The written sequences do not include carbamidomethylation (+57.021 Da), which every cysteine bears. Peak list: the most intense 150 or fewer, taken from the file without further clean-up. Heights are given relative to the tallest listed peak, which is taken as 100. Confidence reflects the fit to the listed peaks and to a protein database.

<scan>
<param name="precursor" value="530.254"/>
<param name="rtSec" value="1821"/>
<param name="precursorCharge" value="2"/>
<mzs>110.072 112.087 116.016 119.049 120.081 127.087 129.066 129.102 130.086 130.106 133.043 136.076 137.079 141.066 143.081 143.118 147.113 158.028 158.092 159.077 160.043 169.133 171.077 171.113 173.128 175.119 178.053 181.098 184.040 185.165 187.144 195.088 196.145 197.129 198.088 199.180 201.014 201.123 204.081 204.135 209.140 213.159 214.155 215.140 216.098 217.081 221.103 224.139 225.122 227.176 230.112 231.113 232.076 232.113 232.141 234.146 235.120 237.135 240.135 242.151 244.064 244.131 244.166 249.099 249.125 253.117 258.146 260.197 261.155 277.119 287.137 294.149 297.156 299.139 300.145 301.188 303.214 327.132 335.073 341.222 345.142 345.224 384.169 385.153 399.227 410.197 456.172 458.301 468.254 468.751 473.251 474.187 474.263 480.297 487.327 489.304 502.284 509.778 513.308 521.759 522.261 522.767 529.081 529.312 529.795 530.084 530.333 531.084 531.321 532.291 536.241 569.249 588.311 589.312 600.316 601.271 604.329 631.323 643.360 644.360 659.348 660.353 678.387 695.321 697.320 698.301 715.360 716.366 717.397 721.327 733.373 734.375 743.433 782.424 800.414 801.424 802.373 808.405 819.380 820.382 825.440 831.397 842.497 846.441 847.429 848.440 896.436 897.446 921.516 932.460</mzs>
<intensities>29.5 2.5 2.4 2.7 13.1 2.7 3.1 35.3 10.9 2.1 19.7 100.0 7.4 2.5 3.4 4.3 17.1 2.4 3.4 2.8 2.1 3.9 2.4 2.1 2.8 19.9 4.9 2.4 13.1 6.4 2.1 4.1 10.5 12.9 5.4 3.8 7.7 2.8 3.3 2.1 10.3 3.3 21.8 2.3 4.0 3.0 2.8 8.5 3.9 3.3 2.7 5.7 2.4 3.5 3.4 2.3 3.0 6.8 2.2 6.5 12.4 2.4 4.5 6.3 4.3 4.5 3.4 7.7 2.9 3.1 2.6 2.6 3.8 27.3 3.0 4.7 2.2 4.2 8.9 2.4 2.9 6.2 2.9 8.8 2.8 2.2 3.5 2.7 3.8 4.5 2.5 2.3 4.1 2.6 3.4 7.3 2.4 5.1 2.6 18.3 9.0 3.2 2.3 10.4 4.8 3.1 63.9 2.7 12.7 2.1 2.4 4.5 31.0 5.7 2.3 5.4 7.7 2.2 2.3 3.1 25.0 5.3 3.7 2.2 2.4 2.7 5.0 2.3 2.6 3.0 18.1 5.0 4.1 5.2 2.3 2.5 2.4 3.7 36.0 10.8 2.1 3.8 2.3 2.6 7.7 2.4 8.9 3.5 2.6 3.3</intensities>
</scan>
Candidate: YYEDTQLK (99%)
Modified residues: none | Elemental formula: C48H70N10O17 | Theoretical neutral mass: 1058.4920 Da | Explained intensity: 27% | From protein: Uncharacterized protein (GEV33_010326, A0A8J6LGP4) | Residues: 1277-1284 | Taxon: Tenebrio molitor | Observed mass: 1058.493 Da
Fragment assignments: 136.076: immonium Y, 129.102: y1-H2O, 299.139: a2, 733.373: y6, 147.113: y1, 130.086: y1-NH3, 896.436: y7, 260.197: y2, 604.329: y5, 137.079: immonium Y isotope, 489.304: y4, 715.360: y6-H2O, 734.375: y6 isotope, 327.132: b2, 456.172: b3, 897.446: y7 isotope, 300.145: a2 isotope, 345.142: int. DTQ, 474.187: int. EDTQ, 716.366: y6-H2O isotope, 130.106: y1-H2O isotope
Likely interfering peptide: QLCAGGELGR, charge 2, m/z 530.76; its peaks: 175.119: y1, 232.141: y2, 242.151: b2, 345.224: y3, 588.311: y6, 659.348: y7, 819.380: y8, 932.460: y9

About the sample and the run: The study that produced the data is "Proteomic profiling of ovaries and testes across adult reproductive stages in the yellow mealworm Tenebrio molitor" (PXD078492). The sample was taken from Tenebrio molitor. Gonad proteins digested to peptides; EASY-nLC 1200 with C18 trap and 15 cm analytical column, 120-min gradient, Q Exactive HF, data-dependent acquisition. Conditions of this sample: material: ovary; time: 1 days post-eclosion. Digestion was done with trypsin. Acquired on Q Exactive HF with HCD.